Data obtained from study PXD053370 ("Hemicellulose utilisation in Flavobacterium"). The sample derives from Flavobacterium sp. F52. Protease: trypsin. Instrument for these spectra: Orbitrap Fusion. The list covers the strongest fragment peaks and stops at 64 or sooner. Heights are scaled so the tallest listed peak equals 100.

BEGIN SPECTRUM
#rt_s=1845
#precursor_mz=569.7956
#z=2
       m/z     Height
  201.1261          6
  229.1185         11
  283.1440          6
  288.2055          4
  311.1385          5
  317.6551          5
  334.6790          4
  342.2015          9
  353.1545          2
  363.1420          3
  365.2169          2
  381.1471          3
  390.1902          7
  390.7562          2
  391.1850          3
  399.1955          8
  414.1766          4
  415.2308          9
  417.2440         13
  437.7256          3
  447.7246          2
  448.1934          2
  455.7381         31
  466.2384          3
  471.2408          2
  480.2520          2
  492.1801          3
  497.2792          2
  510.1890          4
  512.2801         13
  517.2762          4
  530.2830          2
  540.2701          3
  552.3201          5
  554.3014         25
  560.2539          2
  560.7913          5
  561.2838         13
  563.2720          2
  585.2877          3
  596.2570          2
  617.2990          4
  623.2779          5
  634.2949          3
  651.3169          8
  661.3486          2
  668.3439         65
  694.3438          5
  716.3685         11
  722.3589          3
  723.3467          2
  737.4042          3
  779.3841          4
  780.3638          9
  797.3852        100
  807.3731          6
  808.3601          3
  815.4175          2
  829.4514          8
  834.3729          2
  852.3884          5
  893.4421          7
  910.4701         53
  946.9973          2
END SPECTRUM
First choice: DLLENHEIR
Confidence: very high
Modified residues: none; Calculated mass: 1137.5778 Da; Mass error: -1.0 ppm; Backbone bonds with an ion: 7 of 8; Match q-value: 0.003; Cleavage: one end was not made by the enzyme; Residues the ladder does not order: I8-R9
Labelled peaks: 288.21 = y2, 417.24 = y3, 554.30 = y4, 668.34 = y5, 334.68 = y5(2+), 797.39 = y6, 399.20 = y6(2+), 910.47 = y7, 455.74 = y7(2+), 512.28 = y8(2+), 229.12 = b2, 342.20 = b3, 471.24 = b4, 585.29 = b5, 651.32 = y5-NH3, 779.38 = y6-H2O, 780.36 = y6-NH3, 390.19 = y6-H2O(2+), 893.44 = y7-NH3, 201.13 = a2, 560.79 = parent-H2O(2+), 561.28 = parent-NH3(2+), 363.14 = ENH-H2O internal, 381.15 = ENH internal, 510.19 = ENHE internal